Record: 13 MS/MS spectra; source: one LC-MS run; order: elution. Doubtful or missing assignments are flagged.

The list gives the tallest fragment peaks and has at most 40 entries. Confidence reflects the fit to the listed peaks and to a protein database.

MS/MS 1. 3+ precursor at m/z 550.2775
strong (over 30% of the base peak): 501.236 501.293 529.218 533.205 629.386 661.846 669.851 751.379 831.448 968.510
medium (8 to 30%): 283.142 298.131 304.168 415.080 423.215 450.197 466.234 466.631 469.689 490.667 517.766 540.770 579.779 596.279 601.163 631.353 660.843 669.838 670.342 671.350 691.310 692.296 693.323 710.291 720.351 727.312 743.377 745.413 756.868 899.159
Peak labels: 501.293 [y5]; 629.386 [y6]; 831.448 [y8]; 968.510 [y9]; 669.851 [y12++]; 751.379 [y13++]; 660.843 [y12-H2O++]; 283.142 [a2]; 466.234 [internal LQHS]
Ranking:
1) FYELQHSDKPVGTK [90%]
PTMs: none

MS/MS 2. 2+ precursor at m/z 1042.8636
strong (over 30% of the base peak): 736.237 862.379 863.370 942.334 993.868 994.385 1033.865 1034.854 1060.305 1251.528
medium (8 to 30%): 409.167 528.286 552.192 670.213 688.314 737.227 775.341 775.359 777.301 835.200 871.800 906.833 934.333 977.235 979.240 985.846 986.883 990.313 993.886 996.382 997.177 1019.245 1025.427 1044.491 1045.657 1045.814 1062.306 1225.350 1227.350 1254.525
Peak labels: 528.286 [y4]; 688.314 [y5]; 775.359 [y6]; 862.379 [y7]; 1025.427 [y8]; 1251.528 [y10]; 552.192 [b5]; 1060.305 [b9]; 736.237 [b7-H3PO4]; 993.886 [p-H3PO4++]; 1033.865 [p-H2O++]
Ranking:
1) DSAYDS(ph)DPEYSSC(cam)QQPR [85%]
2) none of these [15%]
PTMs: phosphorylation on S6 and carbamidomethylation on C13

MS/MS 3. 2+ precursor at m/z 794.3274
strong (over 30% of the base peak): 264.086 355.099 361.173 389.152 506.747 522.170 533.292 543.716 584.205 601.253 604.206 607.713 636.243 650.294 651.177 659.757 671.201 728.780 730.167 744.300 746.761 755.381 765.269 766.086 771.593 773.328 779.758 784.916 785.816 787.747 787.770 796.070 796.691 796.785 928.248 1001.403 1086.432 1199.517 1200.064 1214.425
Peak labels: none
Ranking: not identified

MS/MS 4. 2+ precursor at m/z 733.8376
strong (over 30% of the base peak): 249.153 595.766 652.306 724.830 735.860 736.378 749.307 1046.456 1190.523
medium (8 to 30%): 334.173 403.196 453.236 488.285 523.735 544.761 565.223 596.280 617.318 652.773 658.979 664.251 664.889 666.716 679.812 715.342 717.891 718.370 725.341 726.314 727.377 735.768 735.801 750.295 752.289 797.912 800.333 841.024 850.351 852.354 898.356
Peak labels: 749.307 [y6]; 850.351 [y7]; 523.735 [y9++]; 1190.523 [y11]; 595.766 [y11++]; 652.306 [y12++]; 334.173 [b3]; 617.318 [b6]; 718.370 [b7]; 403.196 [b4-H2O]; 724.830 [p-H2O++]
Ranking:
1) YLGSLT(-h2o)TPTC(cam)DEK [80%]
2) YLGS(-h2o)LTTPTC(cam)DEK [5%]
3) none of these [15%]

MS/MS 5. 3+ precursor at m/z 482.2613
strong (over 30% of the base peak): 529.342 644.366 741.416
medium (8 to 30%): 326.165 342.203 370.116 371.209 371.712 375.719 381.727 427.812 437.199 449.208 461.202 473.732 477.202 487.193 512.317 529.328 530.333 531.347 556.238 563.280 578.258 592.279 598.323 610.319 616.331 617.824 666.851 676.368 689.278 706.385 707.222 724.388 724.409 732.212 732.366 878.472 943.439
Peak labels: 529.342 [y4]; 644.366 [y5]; 741.416 [y6]; 371.209 [y6++]; 878.472 [y7]; 617.824 [y10++]; 512.317 [y4-NH3]; 724.388 [y6-NH3]; 326.165 [internal PN(deam)L]
Ranking:
1) LPQLDHPN(deam)LIQR [70%]
2) LPQLDHPNLIQ(deam)R [10%]
3) none of these [20%]

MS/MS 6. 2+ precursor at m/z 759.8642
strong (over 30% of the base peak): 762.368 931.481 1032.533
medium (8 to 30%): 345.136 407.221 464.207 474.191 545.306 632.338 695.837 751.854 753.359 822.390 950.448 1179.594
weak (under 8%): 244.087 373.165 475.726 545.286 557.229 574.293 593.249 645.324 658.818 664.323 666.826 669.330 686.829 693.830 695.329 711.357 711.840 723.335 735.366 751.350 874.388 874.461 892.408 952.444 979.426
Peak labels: 407.221 [y3]; 664.323 [y5]; 735.366 [y6]; 822.390 [y7]; 950.448 [y8]; 475.726 [y8++]; 666.826 [y11++]; 373.165 [b2]; 751.350 [p-NH3++]; 751.854 [p-NH3++ isotope]
Ranking:
1) WWT(-h2o)IQSAEQPYK [90%]
PTMs: dehydration on T3

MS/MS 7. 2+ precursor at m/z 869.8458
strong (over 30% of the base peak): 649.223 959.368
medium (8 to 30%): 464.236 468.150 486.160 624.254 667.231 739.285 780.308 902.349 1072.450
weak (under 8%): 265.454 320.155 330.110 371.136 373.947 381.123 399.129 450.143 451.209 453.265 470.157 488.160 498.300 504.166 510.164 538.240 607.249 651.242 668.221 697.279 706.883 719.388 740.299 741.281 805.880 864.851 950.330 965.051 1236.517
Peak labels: 464.236 [y4]; 624.254 [y5]; 739.285 [y6]; 902.349 [y7]; 959.368 [y8]; 1072.450 [y9]; 330.110 [b3]; 504.166 [b5]; 667.231 [b6]; 780.308 [b7]; 740.299 [y13-NH3++]; 399.129 [b4-H2O]; 486.160 [b5-H2O]; 649.223 [b6-H2O]
Ranking:
1) C(pyrocam)VSSSYLGYDC(cam)TTDK [70%]
2) none of these [30%]

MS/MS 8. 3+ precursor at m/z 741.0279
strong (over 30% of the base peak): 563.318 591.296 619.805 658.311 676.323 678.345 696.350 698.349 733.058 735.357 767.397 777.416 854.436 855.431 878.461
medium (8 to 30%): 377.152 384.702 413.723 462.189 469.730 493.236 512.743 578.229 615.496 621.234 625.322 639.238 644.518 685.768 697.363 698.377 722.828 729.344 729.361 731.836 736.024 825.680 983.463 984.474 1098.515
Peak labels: 563.318 [y4]; 678.345 [y5]; 777.416 [y6]; 878.461 [y7]; 591.296 [y10++]; 619.805 [y11++]; 855.431 [y16++]; 625.322 [b5]; 696.350 [b6]; 767.397 [b7]; 854.436 [b8]; 983.463 [b9]; 722.828 [b14++]; 512.743 [y8-NH3++]; 735.357 [p-NH3+++]; 984.474 [b9 isotope]
Ranking:
1) ERPELAASEGGT(-h2o)YTVDFLQR [35%]
2) none of these [65%]

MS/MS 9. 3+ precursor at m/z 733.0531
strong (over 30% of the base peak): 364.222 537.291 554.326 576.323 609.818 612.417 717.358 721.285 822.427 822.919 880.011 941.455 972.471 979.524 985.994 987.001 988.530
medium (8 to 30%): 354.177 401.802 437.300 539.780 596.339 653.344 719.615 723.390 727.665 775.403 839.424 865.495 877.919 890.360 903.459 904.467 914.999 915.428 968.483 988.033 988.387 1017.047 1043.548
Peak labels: 972.471 [y9]; 717.358 [y13++]; 822.427 [y15++]; 985.994 [y18++]; 554.326 [b5]; 988.033 [b18++]; 537.291 [b5-NH3]; 914.999 [b17-NH3++]; 979.524 [b18-NH3++]; 354.177 [internal QQP]
Ranking:
1) LLAQQPLPVHQPHSLVSEGF [90%]
PTMs: none

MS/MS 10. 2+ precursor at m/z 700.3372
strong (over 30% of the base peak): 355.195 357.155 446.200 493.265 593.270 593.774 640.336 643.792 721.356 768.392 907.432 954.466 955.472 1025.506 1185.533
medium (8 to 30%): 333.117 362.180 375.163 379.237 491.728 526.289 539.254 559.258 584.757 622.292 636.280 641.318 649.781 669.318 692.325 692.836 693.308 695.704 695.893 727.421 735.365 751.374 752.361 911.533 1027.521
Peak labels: 526.289 [y4]; 640.336 [y5]; 768.392 [y6]; 954.466 [y7]; 1025.506 [y8]; 1185.533 [y9]; 593.270 [y9++]; 643.792 [y10++]; 375.163 [b3]; 446.200 [b4]; 751.374 [y6-NH3]; 584.757 [y9-NH3++]; 357.155 [b3-H2O]; 333.117 [internal TC(cam)A]
Ranking:
1) ITC(cam)AWQNEIHK [99%]
PTMs: carbamidomethylation on C3

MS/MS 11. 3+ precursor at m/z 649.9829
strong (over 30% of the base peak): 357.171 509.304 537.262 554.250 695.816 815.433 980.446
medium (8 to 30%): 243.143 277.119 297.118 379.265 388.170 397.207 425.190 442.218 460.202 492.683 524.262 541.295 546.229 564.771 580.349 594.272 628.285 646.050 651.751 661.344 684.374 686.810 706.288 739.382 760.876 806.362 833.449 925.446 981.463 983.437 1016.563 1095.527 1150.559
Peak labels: 537.262 [y5]; 980.446 [y10]; 1150.559 [y12]; 760.876 [y15++]; 357.171 [b3]; 541.295 [b5]; 695.816 [y14-NH3++]; 524.262 [b5-NH3]
Ranking:
1) VQEAIQEGIASAT(-h2o)MFDGAK [20%]
2) VQEAIQEGIAS(-h2o)ATMFDGAK [15%]
3) none of these [65%]

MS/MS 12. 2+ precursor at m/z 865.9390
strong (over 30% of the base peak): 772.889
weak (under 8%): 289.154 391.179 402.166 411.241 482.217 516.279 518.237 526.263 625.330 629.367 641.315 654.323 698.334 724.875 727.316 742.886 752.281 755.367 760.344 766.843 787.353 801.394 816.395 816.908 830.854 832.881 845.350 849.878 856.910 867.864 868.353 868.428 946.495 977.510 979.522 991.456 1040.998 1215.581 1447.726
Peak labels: 289.154 [y2]; 516.279 [y4]; 629.367 [y5]; 977.510 [y8]; 1447.726 [y12]; 772.889 [y13++]; 816.395 [y14++]; 625.330 [b6]; 1215.581 [b11]
Ranking:
1) VSPPMLESNFIQVNR [90%]
PTMs: none

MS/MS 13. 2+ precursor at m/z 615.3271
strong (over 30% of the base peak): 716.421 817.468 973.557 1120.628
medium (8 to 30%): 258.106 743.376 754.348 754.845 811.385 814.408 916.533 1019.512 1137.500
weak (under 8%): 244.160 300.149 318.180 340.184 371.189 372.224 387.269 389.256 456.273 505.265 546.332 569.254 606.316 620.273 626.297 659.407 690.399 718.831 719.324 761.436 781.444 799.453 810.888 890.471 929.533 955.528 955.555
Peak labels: 690.399 [y6]; 761.436 [y7]; 890.471 [y8]; 1019.512 [y9]; 340.184 [b3]; 372.224 [y7-H2O++]; 606.316 [p-H2O++]
Ranking:
1) PLEEATLSELK [85%]
2) none of these [15%]
PTMs: none

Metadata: Recorded for this sample: organism: Macaca fascicularis; material: sperm. For digestion, trypsin was used. Mass spectrometer: timsTOF Pro.